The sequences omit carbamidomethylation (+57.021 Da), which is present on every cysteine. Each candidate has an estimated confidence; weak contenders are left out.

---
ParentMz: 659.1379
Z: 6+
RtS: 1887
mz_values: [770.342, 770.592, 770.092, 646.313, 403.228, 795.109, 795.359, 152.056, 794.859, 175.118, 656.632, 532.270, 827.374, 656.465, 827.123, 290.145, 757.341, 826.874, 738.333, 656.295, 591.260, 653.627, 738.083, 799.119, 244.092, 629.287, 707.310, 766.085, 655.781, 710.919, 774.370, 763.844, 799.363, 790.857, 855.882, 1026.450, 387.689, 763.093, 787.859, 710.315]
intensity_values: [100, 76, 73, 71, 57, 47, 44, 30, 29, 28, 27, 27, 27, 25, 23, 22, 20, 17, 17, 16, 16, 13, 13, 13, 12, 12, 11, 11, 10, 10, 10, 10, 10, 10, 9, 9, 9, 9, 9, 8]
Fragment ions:
175.118: y1
244.092: internal-DGA
290.145: y2
387.689: y6^2+
403.228: y3
532.270: y4
591.260: b11^2+
629.287: y5-NH3
646.313: y5
655.781: b12^2+
656.295: precursor-NH3^6+
656.465: precursor-NH3^6+ 13C
656.632: precursor-NH3^6+ 13C2
774.370: y6
1026.450: b27^3+
Top hit: KELNSNHDGADETSEKEQQEAIEHIDEVQNEIDR
Assignment confidence: strong
Elemental formula: C160H253N49O68
Monoisotopic mass: 3948.7846 Da
Error: -0.2 ppm
Observed mass: 3948.784 Da
Residues the ladder does not order: K1-D11, T13-E27

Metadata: Proteins were proteolysed with trypsin. The fragments were produced by HCD.